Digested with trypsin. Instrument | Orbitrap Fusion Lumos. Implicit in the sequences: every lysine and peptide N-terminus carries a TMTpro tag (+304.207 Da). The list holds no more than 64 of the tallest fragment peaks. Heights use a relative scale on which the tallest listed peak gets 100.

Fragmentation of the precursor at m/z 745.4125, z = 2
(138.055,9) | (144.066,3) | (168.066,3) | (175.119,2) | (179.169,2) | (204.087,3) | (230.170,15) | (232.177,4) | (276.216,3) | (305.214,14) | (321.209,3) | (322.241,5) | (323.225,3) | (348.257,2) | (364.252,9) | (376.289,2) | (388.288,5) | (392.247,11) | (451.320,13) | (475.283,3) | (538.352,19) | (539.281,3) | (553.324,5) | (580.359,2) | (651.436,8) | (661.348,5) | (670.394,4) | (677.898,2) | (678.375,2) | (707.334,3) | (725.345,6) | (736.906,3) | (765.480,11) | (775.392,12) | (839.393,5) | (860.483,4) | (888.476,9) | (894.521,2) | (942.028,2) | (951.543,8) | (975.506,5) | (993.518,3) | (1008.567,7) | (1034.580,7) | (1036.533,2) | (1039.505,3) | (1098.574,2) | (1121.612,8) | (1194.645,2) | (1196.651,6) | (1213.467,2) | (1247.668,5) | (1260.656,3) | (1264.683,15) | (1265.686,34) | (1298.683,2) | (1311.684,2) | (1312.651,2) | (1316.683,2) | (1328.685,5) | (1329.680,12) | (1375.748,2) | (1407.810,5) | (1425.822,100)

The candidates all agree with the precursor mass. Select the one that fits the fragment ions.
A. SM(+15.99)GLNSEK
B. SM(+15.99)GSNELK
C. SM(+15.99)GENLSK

C

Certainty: confident
Labelled peaks: 451.32 -> y1, 538.35 -> y2, 651.44 -> y3, 765.48 -> y4, 894.52 -> y5, 951.54 -> y6, 1098.57 -> y7, 392.25 -> b1, 539.28 -> b2, 725.35 -> b4, 839.39 -> b5, 1039.51 -> b7, 1034.58 -> y7-CH4SO, 475.28 -> b2-CH4SO, 661.35 -> b4-CH4SO, 707.33 -> b4-H2O, 775.39 -> b5-CH4SO, 888.48 -> b6-CH4SO, 975.51 -> b7-CH4SO, 364.25 -> a1, 736.91 -> precursor-NH3^2, 305.21 -> intact tag